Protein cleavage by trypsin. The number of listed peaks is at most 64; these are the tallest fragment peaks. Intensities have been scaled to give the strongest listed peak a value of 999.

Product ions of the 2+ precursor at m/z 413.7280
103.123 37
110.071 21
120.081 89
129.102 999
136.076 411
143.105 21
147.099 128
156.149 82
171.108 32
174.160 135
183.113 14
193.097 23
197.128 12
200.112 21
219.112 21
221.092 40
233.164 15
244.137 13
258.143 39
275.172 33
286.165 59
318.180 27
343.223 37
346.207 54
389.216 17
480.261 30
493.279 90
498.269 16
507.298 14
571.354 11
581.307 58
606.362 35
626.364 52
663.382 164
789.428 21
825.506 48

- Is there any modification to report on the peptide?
  None to report.

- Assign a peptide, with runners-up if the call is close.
  1. YGIFAQK 99%

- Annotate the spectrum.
  129.102 y1-H2O, 136.076 imm. Y, 663.382 y6, 493.279 y4, 120.081 imm. F, 346.207 y3, 221.092 b2, 258.143 y2-NH3, 606.362 y5, 275.172 y2, 318.180 internal GIF, 193.097 a2, 389.216 internal GIFA